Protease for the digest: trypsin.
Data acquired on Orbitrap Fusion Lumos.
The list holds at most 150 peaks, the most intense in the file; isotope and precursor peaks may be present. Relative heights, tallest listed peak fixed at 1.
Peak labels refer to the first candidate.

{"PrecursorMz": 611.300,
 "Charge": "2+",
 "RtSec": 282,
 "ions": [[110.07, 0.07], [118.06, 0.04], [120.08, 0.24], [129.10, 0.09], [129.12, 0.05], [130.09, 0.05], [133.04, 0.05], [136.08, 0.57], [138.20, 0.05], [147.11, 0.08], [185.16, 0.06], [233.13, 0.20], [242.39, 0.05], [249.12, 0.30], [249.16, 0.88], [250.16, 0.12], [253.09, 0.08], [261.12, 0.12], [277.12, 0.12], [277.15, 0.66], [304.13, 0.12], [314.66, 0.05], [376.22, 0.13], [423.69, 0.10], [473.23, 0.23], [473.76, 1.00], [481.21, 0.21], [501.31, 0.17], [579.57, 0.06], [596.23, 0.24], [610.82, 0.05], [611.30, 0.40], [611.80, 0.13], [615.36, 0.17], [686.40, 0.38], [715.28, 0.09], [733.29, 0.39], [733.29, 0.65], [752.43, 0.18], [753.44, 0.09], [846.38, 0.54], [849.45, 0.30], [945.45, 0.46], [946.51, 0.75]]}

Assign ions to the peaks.
147.11	y1
481.21	y4
596.23	y5
733.29	y6
846.38	y7
423.69	y7^2+
945.45	y8
473.23	y8^2+
277.15	b2
376.22	b3
129.10	y1-18
130.09	y1-17
715.28	y6-18
249.16	a2
611.30	p^2+
110.07	imm(H)
133.04	imm(C(cam))
136.08	imm(Y)
250.16	a2 isotope
611.80	p^2+ isotope

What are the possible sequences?
YIVLHDSC[+57.0215]SK
Match confidence: 99%

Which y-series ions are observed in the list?
y1, y4, y5, y6, y7 and y8.

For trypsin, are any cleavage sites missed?
No.

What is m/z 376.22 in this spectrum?
The signal at m/z 376.22 corresponds to b3, namely the first 3 residues (YIV), charge 1+.

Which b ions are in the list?
b2 and b3.